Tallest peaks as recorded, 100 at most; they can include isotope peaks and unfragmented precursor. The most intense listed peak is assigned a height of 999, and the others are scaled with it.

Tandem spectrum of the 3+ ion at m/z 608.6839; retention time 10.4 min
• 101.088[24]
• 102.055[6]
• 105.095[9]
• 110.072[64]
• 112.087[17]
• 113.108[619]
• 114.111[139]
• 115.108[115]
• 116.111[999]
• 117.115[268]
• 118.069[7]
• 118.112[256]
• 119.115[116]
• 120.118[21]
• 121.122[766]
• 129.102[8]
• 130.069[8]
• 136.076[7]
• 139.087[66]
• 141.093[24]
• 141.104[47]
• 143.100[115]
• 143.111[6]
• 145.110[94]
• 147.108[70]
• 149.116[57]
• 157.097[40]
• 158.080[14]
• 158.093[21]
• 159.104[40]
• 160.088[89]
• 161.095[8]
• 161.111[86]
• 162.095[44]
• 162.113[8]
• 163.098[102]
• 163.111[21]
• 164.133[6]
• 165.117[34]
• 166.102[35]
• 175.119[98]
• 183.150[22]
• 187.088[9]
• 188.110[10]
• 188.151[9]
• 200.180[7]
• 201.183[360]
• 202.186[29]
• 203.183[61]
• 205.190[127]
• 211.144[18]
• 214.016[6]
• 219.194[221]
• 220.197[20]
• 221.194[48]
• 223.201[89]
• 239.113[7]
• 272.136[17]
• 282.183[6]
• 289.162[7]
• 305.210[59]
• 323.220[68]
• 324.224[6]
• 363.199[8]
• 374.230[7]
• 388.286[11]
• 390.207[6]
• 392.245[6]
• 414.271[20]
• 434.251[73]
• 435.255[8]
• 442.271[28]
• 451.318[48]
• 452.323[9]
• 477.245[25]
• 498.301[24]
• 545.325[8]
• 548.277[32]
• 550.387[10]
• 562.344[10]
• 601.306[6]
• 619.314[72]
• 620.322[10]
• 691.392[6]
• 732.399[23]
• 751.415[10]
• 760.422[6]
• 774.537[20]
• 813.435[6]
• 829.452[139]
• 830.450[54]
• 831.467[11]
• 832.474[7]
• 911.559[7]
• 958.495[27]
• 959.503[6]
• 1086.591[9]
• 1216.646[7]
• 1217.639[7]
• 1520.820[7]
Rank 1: [+304.2054]-EK[+304.2054]EPIAASTNR (0.99)
Chemical formula: C64[13C]14H134N22[15N]2O25
Error: -3.5 ppm
Explained intensity: 62%
Cleavages seen: 10 of 10
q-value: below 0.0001
Protein's organism: Acanthochromis polyacanthus
Measured neutral mass: 1823.030 Da
Residues whose order the peaks leave open: none
Fragment ions:
- 102.055: imm(E)
- 112.087: imm(R-NH3)
- 113.108: reporter ion
- 114.111: reporter ion
- 115.108: reporter ion
- 116.111: reporter ion
- 117.115: reporter ion
- 118.112: reporter ion
- 119.115: reporter ion
- 120.118: reporter ion
- 121.122: reporter ion
- 158.093: y1-NH3+
- 175.119: y1+
- 272.136: y2-NH3+
- 289.162: y2+
- 305.210: intact tag
- 390.207: y3+
- 434.251: b1+
- 435.255: b1+ isotope
- 477.245: y4+
- 498.301: b3++
- 548.277: y5+
- 601.306: y6-H2O+
- 619.314: y6+
- 620.322: y6+ isotope
- 732.399: y7+
- 829.452: y8+
- 830.450: y8+ isotope
- 958.495: y9+
- 959.503: y9+ isotope

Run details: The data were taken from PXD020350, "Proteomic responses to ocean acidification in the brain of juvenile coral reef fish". organism=Acanthochromis polyacanthus. The sample: material: whole brain; time: juvenile, 5 weeks old; extract: protein, tryptic peptides, SCX fractionated; mixed channels: control and elevated CO2 (short-term, long-term, inter-generational) for sensitive and tolerant parental phenotypes. Cleavage enzyme: trypsin. The experiment used Q Exactive HF as its mass spectrometer.